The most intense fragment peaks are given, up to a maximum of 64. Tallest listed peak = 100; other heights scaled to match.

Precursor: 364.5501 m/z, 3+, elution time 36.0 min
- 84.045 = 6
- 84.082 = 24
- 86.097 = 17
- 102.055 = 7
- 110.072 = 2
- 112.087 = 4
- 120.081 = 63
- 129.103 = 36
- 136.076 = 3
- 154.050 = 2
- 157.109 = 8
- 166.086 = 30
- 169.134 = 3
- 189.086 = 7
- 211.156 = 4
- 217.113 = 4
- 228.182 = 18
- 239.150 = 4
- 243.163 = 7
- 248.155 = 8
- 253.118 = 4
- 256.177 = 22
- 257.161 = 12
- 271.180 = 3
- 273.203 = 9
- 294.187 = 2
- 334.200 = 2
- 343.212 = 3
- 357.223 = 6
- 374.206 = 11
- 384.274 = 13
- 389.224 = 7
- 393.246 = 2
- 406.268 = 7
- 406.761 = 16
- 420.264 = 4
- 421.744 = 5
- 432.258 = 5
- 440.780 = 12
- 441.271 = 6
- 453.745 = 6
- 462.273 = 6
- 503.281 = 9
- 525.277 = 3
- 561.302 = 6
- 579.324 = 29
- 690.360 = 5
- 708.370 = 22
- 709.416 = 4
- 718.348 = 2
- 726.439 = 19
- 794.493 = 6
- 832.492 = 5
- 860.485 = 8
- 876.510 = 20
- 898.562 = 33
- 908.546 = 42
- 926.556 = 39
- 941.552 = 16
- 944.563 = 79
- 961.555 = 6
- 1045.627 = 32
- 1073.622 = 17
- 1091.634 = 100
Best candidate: RVKEGRLSF
Chance of being right: 0.99
Could also be: none in contention
Modifications: none
Molecular formula: C48H82N16O13
Theoretical neutral mass: 1090.6247 Da
Share of listed intensity explained: 58%
Backbone bonds with an ion: 6 of 8
Source protein: Phospholipid phosphatase 1 (PLPP1, O14494)
Precursor neutral mass: 1090.628 Da
Order taken from the database: R1-V2, G5-R6
Fragment assignments: 1091.634 = precursor, 120.081 = b2-NH3++, 908.546 = b8-H2O, 926.556 = b8, 898.562 = a8, 166.086 = y1, 579.324 = y5, 84.082 = immonium K-NH3, 708.370 = y6, 256.177 = b2, 726.439 = b6, 228.182 = a2, 86.097 = immonium L/I, 384.274 = b3, 257.161 = b4++, 248.155 = b4-H2O++, 102.055 = immonium E, 357.223 = internal-RLS, 84.045 = immonium E-H2O, 690.360 = y6-H2O, 253.118 = y2, 709.416 = b6-NH3, 420.264 = b7++, 239.150 = b2-NH3, 112.087 = immonium R-NH3

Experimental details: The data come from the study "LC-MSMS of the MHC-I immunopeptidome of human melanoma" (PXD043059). Biological source: Homo sapiens. Experimental condition: extract: MHC class I immunoprecipitated peptides. Data were acquired on peptides that had not been treated with a protease. Spectrometer: orbitrap.